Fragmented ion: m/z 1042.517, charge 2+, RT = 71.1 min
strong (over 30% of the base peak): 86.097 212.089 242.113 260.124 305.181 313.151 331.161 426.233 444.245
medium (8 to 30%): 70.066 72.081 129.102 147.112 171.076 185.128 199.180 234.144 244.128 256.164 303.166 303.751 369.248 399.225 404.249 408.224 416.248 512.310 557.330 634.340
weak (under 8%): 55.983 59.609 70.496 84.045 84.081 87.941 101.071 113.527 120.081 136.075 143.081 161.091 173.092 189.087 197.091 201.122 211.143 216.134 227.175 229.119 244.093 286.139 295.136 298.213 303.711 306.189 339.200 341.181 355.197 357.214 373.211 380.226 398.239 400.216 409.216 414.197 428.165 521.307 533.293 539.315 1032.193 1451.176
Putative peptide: STAALLGQDAYDLMTEVASK
Confidence: 0.99
Explained intensity: 73% | Bond coverage: 11 of 19 | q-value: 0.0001
Peak identities:
147.112 y1 +K
234.144 y2 +S
305.181 y3 +A
404.249 y4 +V
533.293 y5 +E
634.340 y6 +T
189.087 b2 +ST
260.124 b3 +A
331.161 b4 +A
444.245 b5 +L
557.330 b6 +L
129.102 y1-H2O
216.134 y2-H2O
171.076 b2-H2O
242.113 b3-H2O
313.151 b4-H2O
426.233 b5-H2O
539.315 b6-H2O
161.091 a2
303.166 a4
416.248 a5
143.081 internal AA
173.092 internal TA
185.128 internal AL
199.180 internal LL-CO
201.122 internal DL-CO
227.175 internal LL
229.119 internal DL
244.093 internal QD
244.128 internal TAA
256.164 internal AAL
298.213 internal ALL
357.214 internal TAAL
369.248 internal AALL
414.197 internal LGQD
72.081 V immonium
84.045 E-H2O immonium
84.081 K-NH3 immonium
86.097 L/I immonium
101.071 Q immonium
136.075 Y immonium

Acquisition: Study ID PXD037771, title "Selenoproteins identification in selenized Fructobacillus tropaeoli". The sample comes from Fructobacillus tropaeoli. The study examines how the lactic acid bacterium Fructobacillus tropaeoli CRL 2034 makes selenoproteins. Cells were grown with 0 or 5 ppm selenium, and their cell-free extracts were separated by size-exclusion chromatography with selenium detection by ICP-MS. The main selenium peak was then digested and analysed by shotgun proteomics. Cleaved with trypsin. The peptide ions were fragmented by HCD; the mass spectrometer was Q Exactive HF.